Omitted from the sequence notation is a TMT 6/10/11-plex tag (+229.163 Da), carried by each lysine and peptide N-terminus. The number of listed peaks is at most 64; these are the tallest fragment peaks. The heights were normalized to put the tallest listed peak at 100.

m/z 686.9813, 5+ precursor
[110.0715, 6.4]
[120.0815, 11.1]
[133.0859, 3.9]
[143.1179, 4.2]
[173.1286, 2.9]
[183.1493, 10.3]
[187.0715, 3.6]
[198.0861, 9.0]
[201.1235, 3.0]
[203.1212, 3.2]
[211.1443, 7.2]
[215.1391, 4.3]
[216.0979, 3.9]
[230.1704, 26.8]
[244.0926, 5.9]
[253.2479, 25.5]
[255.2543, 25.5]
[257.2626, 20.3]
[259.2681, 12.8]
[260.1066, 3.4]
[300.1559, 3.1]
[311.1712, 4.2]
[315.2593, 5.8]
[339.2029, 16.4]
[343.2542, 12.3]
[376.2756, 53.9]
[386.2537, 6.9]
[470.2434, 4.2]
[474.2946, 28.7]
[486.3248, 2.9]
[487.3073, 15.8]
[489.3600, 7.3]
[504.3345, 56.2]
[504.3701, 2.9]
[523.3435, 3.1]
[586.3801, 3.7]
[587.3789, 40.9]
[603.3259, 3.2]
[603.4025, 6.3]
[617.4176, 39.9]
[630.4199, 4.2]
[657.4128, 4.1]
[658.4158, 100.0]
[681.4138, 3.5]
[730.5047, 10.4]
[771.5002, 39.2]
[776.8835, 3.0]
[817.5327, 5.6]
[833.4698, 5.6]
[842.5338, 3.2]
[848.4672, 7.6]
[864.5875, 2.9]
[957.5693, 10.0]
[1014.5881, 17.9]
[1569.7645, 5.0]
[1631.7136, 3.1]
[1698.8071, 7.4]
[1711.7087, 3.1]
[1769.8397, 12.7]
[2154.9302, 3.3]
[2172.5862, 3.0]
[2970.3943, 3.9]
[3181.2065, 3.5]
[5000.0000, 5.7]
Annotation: 173.1286 is int(SL-CO), 183.1493 is int(PI-CO), 187.0715 is int(AD), 198.0861 is int(SQ-H2O), 201.1235 is int(SL), 211.1443 is int(PI), 216.0979 is int(SQ), 230.1704 is cleaved tag, 244.0926 is int(ADG), 260.1066 is int(QM), 300.1559 is int(IAD), 315.2593 is a1, 339.2029 is int(PIQ), 343.2542 is b1, 376.2756 is y1, 470.2434 is int(PIQM), 474.2946 is b2, 486.3248 is y2-H2O, 487.3073 is y2-NH3, 504.3345 is y2, 587.3789 is b3, 617.4176 is y3, 630.4199 is a4, 658.4158 is b4, 730.5047 is y4, 771.5002 is b5, 817.5327 is y5, 842.5338 is b6, 957.5693 is b7, 1014.5881 is b8
Possible identities:
  IMLAIADGLGSSPIQMVLEDDSQSLLQK, 90%
Modifications: only the fixed ones
Calculated monoisotopic mass: 3429.8505 Da
Explained intensity: 70%
Source protein: EF-hand domain-containing protein (KIW84_044709, A0A9D4XIE0)
Residues: 101-128
Organism: Pisum sativum
Order not fixed by the main ion series: L9-Q23
Probable second peptide in the scan: ANAFLSPHHYDSEAILFNIK (4+, m/z 687.13): 489.3600 is y2, 603.4025 is y3, 833.4698 is b6, 1569.7645 is b12, 1698.8071 is b13, 1769.8397 is b14

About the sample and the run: The biological source of the sample is Lathyrus oleraceus subsp. oleraceus. The sample: material: seed protein isolate. Digestion of the proteins employed trypsin. Spectrometer: Q Exactive.